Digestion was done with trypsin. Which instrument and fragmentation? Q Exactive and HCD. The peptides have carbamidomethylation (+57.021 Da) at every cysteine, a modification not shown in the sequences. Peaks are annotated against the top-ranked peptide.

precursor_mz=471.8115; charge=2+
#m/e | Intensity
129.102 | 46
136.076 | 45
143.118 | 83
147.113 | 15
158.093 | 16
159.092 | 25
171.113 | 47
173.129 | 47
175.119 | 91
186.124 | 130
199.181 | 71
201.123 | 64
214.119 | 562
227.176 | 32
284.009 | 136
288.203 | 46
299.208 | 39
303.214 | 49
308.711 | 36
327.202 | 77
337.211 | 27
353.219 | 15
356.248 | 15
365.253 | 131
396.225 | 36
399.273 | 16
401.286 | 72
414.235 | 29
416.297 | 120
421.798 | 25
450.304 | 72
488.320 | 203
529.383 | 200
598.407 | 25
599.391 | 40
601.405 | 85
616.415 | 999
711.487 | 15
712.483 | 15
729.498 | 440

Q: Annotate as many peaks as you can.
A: 129.102 y1-18, 147.113 y1, 173.129 internal LS-28, 186.124 a2, 199.181 internal LL-28, 201.123 internal LS, 214.119 b2, 227.176 internal LL, 299.208 a3, 303.214 y2, 308.711 y5^2+, 327.202 b3, 356.248 y6-18^2+, 365.253 y6^2+, 396.225 b4-18, 399.273 y3-17, 414.235 b4, 416.297 y3, 421.798 y7^2+, 529.383 y4, 598.407 y5-18, 599.391 y5-17, 616.415 y5, 711.487 y6-18, 729.498 y6

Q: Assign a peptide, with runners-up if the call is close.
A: [+43.0058]-GLLSILRK
Chance of being right: 85%
Alternative assignments: none close

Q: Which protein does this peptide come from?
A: ADP-ribosylation factor-like protein 3 (ARL3, P36405), residues 2 to 9.

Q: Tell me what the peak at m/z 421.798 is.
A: m/z 421.798 is assigned as y7^2+, that is, the last 7 residues (LLSILRK), charge 2+.